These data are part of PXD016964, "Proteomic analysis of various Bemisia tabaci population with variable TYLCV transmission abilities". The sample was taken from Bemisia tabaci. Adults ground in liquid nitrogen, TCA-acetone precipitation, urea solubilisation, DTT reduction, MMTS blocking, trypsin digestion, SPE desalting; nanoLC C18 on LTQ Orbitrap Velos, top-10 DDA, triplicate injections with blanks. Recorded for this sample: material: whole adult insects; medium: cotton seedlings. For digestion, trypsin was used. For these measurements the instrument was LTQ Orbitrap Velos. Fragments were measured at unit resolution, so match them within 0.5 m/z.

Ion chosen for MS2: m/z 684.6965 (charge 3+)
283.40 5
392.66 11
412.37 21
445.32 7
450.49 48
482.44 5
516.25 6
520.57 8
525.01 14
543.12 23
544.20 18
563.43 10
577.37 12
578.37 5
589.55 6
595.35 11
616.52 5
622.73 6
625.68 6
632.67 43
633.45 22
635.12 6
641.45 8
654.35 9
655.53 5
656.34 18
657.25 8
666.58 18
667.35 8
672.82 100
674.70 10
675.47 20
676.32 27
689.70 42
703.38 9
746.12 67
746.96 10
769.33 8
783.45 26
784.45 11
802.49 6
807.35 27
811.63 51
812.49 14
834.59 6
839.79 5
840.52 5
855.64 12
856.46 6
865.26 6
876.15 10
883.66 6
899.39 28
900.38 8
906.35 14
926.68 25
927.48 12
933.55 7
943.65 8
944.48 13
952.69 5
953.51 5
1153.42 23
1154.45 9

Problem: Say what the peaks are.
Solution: [(450.49, "y(9)++"), (577.37, "b(11)++"), (622.73, "y(18)+++"), (625.68, "b(12)++"), (675.47, "b(13)++"), (703.38, "y(7)"), (802.49, "y(8)"), (834.59, "y(16)++"), (899.39, "y(9)"), (900.38, "y(9) iso1"), (933.55, "y(18)++"), (944.48, "b(19)-H2O++"), (953.51, "b(19)++"), (1153.42, "b(11)"), (1154.45, "b(11) iso1")]

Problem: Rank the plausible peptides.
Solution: VSVVDAKEDPLPVAPSSDVK [near certain]

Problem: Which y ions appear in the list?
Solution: y7, y8, y9, y16 and y18.